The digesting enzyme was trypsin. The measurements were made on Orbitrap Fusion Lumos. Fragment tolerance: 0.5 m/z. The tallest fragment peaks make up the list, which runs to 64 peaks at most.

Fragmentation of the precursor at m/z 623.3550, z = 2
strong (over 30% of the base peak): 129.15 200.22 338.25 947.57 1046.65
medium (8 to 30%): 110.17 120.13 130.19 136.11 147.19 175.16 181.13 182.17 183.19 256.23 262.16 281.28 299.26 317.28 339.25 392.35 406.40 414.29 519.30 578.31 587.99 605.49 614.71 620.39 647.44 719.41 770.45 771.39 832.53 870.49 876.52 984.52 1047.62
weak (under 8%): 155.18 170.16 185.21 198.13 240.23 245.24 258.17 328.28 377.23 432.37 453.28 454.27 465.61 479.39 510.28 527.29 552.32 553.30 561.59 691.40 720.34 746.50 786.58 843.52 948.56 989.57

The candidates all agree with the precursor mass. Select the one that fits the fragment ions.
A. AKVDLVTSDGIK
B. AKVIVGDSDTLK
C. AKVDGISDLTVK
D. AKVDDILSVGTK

Answer: A
The number of matched b and y ions is 15 for A, 8 for B, 9 for C and 8 for D.

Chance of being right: 99%
Fragment assignments: 129.15 -> y1-H2O | 147.19 -> y1 | 183.19 -> b2-NH3 | 200.22 -> b2 | 281.28 -> b3-H2O | 299.26 -> b3 | 317.28 -> y3 | 414.29 -> b4 | 432.37 -> y4 | 510.28 -> b5-NH3 | 519.30 -> y5 | 527.29 -> b5 | 587.99 -> y11++ | 614.71 -> precursor-H2O++ | 620.39 -> y6 | 719.41 -> y7 | 720.34 -> y7 13C | 786.58 -> a8 | 832.53 -> y8 | 947.57 -> y9 | 948.56 -> y9 13C | 1046.65 -> y10 | 1047.62 -> y10 13C